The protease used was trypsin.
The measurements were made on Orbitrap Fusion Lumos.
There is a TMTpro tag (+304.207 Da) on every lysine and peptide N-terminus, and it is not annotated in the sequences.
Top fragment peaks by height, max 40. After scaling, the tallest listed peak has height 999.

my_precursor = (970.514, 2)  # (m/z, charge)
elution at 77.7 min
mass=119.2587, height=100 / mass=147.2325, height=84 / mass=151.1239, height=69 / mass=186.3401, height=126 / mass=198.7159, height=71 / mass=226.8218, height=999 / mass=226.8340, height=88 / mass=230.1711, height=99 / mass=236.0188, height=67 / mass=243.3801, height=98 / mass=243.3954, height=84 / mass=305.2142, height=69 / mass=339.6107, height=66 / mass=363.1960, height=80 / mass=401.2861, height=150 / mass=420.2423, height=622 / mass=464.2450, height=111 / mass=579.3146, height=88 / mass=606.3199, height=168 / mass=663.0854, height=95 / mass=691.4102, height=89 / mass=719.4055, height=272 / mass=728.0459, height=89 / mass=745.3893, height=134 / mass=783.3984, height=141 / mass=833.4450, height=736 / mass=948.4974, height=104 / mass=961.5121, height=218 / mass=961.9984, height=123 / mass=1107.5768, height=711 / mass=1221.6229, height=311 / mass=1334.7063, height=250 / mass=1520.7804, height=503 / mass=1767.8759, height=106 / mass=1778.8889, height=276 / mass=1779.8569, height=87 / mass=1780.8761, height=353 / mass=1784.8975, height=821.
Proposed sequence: DWLNPNLGYVTTSR (0.99)
Modifications: only the fixed ones; Chemical formula: C81[13C]7H135N21[15N]2O26; Theoretical neutral mass: 1939.0124 Da; Cleavages seen: 7 of 13; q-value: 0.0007; Precursor neutral mass: 1939.013 Da
Annotated peaks:
mass=119.2587, height=100 = none / mass=147.2325, height=84 = none / mass=151.1239, height=69 = none / mass=186.3401, height=126 = none / mass=198.7159, height=71 = none / mass=226.8218, height=999 = none / mass=226.8340, height=88 = none / mass=230.1711, height=99 = none / mass=236.0188, height=67 = none / mass=243.3801, height=98 = none / mass=243.3954, height=84 = none / mass=305.2142, height=69 = whole tag / mass=339.6107, height=66 = none / mass=363.1960, height=80 = y3 / mass=401.2861, height=150 = none / mass=420.2423, height=622 = b1 / mass=464.2450, height=111 = y4 / mass=579.3146, height=88 = none / mass=606.3199, height=168 = b2 / mass=663.0854, height=95 = none / mass=691.4102, height=89 = a3 / mass=719.4055, height=272 = b3 / mass=728.0459, height=89 = none / mass=745.3893, height=134 = none / mass=783.3984, height=141 = y7 / mass=833.4450, height=736 = b4 / mass=948.4974, height=104 = none / mass=961.5121, height=218 = prec-H2O 2+ / mass=961.9984, height=123 = prec-NH3 2+ / mass=1107.5768, height=711 = y10 / mass=1221.6229, height=311 = y11 / mass=1334.7063, height=250 = y12 / mass=1520.7804, height=503 = y13 / mass=1767.8759, height=106 = none / mass=1778.8889, height=276 = none / mass=1779.8569, height=87 = none / mass=1780.8761, height=353 = none / mass=1784.8975, height=821 = none.